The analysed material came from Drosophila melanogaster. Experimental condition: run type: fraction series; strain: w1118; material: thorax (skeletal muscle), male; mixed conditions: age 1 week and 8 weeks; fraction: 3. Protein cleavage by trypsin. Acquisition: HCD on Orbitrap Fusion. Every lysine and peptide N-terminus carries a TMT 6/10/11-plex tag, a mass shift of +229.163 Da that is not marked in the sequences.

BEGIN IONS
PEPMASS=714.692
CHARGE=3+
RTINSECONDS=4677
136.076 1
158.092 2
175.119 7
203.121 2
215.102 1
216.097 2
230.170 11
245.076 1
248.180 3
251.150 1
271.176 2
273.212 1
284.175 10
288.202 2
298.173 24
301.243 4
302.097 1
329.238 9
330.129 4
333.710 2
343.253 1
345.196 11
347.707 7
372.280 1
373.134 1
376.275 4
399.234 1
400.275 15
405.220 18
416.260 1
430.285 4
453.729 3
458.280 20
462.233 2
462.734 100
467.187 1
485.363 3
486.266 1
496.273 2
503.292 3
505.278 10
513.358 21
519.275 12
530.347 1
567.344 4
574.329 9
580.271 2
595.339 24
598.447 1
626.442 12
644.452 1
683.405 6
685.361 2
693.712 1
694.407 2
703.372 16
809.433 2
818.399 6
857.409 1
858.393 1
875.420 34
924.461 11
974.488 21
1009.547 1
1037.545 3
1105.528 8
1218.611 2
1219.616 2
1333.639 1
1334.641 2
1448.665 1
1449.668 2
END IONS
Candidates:
1. DLHVDDLMVGDEASQLR (prob. 0.99)
PTMs: only the fixed ones | Formula: C87[13C]4H149N24[15N]O32S | Monoisotopic mass: 2141.0626 Da | Matched intensity: 78% | Bond coverage: 16 of 16 | Protein: Actin-related protein 2 (Arp2, P45888) | Taxon: Drosophila melanogaster | Order not shown by the fragments: none
Peaks accounted for: 175.12 y1; 288.20 y2; 416.26 y3; 503.29 y4; 574.33 y5; 703.37 y6; 818.40 y7; 875.42 y8; 974.49 y9; 1105.53 y10; 1218.61 y11; 1333.64 y12; 1448.67 y13; 345.20 b1; 458.28 b2; 595.34 b3; 298.17 b3^2; 694.41 b4; 347.71 b4^2; 809.43 b5; 405.22 b5^2; 924.46 b6; 462.73 b6^2; 1037.55 b7; 519.28 b7^2; 158.09 y1-NH3; 271.18 y2-NH3; 399.23 y3-NH3; 486.27 y4-NH3; 685.36 y6-H2O; 857.41 y8-H2O; 858.39 y8-NH3; 453.73 b6-H2O^2; 430.29 a2; 567.34 a3; 1009.55 a7; 215.10 VD internal; 216.10 SQ internal; 245.08 DE internal; 251.15 LH internal; 302.10 GDE internal; 330.13 VDD internal; 373.13 GDEA internal; 467.19 HVDD internal; 230.17 whole tag; 1219.62 y11 iso1; 1334.64 y12 iso1; 1449.67 y13 iso1